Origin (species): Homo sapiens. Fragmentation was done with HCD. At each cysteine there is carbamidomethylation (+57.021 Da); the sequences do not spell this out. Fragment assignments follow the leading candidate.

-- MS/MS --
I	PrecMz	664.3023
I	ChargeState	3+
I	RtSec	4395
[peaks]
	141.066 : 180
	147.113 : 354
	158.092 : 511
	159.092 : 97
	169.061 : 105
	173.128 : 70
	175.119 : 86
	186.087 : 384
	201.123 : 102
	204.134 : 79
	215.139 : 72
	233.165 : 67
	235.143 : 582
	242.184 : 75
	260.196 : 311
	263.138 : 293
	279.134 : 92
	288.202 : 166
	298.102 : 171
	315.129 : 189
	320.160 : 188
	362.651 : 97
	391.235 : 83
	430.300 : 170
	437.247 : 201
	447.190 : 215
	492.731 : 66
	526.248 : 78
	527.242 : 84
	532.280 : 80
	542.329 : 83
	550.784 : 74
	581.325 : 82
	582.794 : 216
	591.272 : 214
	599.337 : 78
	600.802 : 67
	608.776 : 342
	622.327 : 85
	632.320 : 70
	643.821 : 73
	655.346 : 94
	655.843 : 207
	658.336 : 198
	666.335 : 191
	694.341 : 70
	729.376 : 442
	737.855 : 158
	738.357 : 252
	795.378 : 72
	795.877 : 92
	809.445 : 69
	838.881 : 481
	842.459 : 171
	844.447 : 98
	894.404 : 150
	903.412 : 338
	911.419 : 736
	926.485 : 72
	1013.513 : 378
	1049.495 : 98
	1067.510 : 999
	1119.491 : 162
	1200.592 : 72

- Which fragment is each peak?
    147.113 y1
  158.092 a2
  159.092 Imm-W
  169.061 b2-NH3
  186.087 b2
  242.184 y2-H2O
  260.196 y2
  298.102 b3-NH3
  315.129 b3
  430.300 y4
  643.821 y11++
  694.341 y12++
  737.855 y13++
  738.357 y13++ M+1
  795.378 y14++
  795.877 y14++ M+1
  838.881 y15++
  894.404 y16-H2O++
  903.412 y16++
  926.485 y8
  1013.513 y9

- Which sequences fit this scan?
  NAESDSTSWSCHAQAVLK
Match confidence: high

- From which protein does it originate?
  Ubiquitin carboxyl-terminal hydrolase 7 (USP7, Q93009), residues 122 to 139.

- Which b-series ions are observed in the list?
  b2 and b3.